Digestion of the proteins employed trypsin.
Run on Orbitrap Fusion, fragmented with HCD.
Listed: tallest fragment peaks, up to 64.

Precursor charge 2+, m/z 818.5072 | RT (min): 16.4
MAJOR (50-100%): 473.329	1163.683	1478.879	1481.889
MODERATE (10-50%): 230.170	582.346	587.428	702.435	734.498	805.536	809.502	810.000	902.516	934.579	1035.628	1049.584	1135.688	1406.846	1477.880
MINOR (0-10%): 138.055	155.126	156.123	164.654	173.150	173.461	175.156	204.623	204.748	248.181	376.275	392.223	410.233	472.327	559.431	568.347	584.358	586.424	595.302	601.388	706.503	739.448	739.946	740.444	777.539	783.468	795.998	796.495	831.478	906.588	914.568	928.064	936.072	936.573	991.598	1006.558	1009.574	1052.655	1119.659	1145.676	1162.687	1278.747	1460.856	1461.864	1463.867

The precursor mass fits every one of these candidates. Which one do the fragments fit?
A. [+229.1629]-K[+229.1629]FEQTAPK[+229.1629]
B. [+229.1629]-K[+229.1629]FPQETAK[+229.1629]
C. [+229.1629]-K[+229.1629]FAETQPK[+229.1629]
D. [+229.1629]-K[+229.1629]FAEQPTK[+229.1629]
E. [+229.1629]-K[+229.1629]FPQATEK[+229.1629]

C fits best. How many b and y ions does each candidate match? 9 for A, 5 for B, 14 for C, 9 for D and 5 for E.

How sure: very high, 99%
Assigned peaks: 230.170 -> cleaved tag, 376.275 -> y1, 473.329 -> y2, 559.431 -> a1, 582.346 -> b6(2+), 584.358 -> y3-NH3, 587.428 -> b1, 601.388 -> y3, 702.435 -> y4, 706.503 -> a2, 734.498 -> b2, 777.539 -> a3, 805.536 -> b3, 809.502 -> precursor-H2O(2+), 810.000 -> precursor-NH3(2+), 831.478 -> y5, 902.516 -> y6, 906.588 -> a4, 934.579 -> b4, 1035.628 -> b5, 1049.584 -> y7, 1135.688 -> a6, 1145.676 -> b6-H2O, 1163.683 -> b6